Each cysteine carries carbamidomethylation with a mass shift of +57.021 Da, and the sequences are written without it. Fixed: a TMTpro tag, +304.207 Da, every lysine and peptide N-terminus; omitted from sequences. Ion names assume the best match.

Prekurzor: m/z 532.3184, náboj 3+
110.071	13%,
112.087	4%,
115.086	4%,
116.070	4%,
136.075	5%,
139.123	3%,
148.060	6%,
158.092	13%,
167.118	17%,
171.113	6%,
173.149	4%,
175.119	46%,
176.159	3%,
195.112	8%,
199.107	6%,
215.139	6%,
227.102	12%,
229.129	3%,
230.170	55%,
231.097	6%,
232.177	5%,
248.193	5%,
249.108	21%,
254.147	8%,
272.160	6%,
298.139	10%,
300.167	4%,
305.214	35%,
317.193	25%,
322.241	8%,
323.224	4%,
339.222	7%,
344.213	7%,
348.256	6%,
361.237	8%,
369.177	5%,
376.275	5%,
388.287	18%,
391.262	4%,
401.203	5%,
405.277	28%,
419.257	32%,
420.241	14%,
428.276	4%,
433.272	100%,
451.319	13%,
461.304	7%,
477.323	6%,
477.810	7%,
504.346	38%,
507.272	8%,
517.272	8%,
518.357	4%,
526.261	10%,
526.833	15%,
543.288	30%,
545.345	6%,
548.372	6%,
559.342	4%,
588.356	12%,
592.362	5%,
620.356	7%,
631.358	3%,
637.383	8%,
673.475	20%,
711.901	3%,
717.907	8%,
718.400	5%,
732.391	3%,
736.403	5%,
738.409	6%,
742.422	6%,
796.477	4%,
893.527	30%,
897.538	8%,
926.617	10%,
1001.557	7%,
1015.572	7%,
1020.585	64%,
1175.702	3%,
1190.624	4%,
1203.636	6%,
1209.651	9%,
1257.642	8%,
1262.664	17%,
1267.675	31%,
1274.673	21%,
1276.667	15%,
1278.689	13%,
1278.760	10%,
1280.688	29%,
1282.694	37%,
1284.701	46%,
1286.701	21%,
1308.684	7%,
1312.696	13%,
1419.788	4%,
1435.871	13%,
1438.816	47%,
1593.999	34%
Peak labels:
y1	175.119
y3	317.193
y5	543.288
y8	1175.702
y8^2	588.356
b1	420.241
b2	507.272
b3	620.356
b4^2	526.833
b6	1278.760
y1-NH3	158.092
y2-NH3	229.129
y3-NH3	300.167
y5-NH3	526.261
a3	592.362
Imm-R-NH3	112.087
intact tag	305.214
Peptide: N[Deamidated]SLKPEAAR
ID confidence: very strong, 99%
Monoisotopic mass: 1593.9336 Da
Precursor mass error: -0.1 ppm
Share of listed intensity explained: 18%
Cleavages seen: 6 of 8
Order not shown by the fragments: P5-E6

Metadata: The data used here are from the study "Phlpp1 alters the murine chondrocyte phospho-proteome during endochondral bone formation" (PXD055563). Species: Mus musculus. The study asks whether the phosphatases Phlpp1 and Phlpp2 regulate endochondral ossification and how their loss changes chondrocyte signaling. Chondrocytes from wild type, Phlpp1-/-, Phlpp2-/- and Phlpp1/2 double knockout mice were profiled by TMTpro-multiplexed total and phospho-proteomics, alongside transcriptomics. Enzyme used for proteolysis: trypsin. Data were collected on Orbitrap Fusion Lumos.